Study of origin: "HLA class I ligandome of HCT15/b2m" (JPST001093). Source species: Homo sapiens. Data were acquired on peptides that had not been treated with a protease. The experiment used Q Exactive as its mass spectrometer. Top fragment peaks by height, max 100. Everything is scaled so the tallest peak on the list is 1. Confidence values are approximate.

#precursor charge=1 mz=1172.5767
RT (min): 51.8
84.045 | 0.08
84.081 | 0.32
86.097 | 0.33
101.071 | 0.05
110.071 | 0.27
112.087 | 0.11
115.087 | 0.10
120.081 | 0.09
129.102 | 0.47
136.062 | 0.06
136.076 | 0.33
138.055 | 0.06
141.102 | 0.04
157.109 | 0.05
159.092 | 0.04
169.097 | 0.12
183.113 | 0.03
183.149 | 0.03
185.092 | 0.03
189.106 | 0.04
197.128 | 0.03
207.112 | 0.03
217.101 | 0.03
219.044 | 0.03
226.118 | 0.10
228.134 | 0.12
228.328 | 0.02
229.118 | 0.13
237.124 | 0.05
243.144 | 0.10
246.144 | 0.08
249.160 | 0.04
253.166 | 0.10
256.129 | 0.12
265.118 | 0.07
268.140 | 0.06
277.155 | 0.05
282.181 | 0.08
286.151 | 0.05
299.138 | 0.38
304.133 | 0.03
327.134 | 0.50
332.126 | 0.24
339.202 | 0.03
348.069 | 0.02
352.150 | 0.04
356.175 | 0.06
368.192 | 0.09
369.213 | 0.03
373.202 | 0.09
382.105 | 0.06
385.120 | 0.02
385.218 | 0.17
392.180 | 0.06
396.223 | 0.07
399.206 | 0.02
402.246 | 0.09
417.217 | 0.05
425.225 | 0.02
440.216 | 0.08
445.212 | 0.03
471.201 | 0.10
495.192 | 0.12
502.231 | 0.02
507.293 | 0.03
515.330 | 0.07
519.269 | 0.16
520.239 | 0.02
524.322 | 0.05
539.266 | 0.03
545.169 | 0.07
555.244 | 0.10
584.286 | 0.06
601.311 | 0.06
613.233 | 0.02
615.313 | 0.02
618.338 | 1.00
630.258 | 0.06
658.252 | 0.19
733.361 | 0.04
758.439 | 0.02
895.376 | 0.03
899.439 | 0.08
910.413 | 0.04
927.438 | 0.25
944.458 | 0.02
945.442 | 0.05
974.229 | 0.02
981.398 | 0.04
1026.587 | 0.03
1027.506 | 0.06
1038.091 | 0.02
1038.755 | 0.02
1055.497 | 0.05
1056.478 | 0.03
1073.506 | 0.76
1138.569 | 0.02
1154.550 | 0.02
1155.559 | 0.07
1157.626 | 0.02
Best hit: YYIDCIRQV (0.99)
Precursor error: -0.1 ppm
Share of listed intensity explained: 47%
Protein: Fatty acid synthase (FASN, P49327)
Organism: Homo sapiens
Measured neutral mass: 1171.569 Da
Residues whose order the peaks leave open: none
Assignments: y5 618.34 | b2 327.13 | a2 299.14 | imm L/I 86.10 | imm Y 136.08 | b7 927.44 | int(IDC) 332.13 | b5 658.25 | y2-H2O 228.13 | int(YIDC) 495.19 | imm R-NH3 112.09 | b4 555.24 | int(CIR) 373.20 | y3 402.25 | y2 246.14 | b3 440.22 | a7 899.44 | imm Q-NH3 84.05 | precursor-NH3 1155.56 | y4 515.33 | int(YID) 392.18 | a8 1027.51 | a5 630.26 | y5-NH3 601.31 | imm Q 101.07 | b8 1055.50 | b7-NH3 910.41 | y6 733.36 | int(IDCI) 445.21